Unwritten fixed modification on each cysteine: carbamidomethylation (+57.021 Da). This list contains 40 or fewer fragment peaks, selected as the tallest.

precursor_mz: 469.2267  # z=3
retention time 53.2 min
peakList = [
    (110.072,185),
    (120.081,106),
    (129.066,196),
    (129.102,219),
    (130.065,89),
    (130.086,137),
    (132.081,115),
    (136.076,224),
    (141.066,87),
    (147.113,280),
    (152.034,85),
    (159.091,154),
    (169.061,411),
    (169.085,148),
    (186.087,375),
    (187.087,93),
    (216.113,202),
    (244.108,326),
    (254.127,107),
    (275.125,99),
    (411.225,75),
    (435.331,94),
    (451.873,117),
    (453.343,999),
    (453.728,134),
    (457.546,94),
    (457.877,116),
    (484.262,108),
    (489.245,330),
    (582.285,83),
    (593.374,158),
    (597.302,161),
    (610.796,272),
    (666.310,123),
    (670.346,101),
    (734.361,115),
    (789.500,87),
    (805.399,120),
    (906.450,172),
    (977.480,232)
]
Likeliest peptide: GQGWATAHWTYK 99%
Modifications: none | Elemental formula: C66H88N18O17 | Theoretical neutral mass: 1404.6575 Da | Precursor mass error: +0.6 ppm | Explained intensity: 59% | Measured neutral mass: 1404.658 Da
Explained peaks: 110.072: imm(H), 129.102: y1-H2O, 130.086: y1-NH3, 136.076: imm(Y), 147.113: y1, 159.091: imm(W), 169.061: b2-NH3, 186.087: b2, 216.113: internal GW-CO, 244.108: internal GW, 411.225: y3, 453.728: y7++, 489.245: y8++, 582.285: y9++, 597.302: y4, 610.796: y10++, 666.310: y11-NH3++, 734.361: y5, 805.399: y6, 906.450: y7, 977.480: y8

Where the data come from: The sample was taken from Homo sapiens. Sample details: strain: U2OS; treatment: hydroxyurea; time: 24 h; extract: His10-SUMO-2 conjugate purification (denaturing). Enzymatic digestion was performed using trypsin. Fragmentation technique: HCD.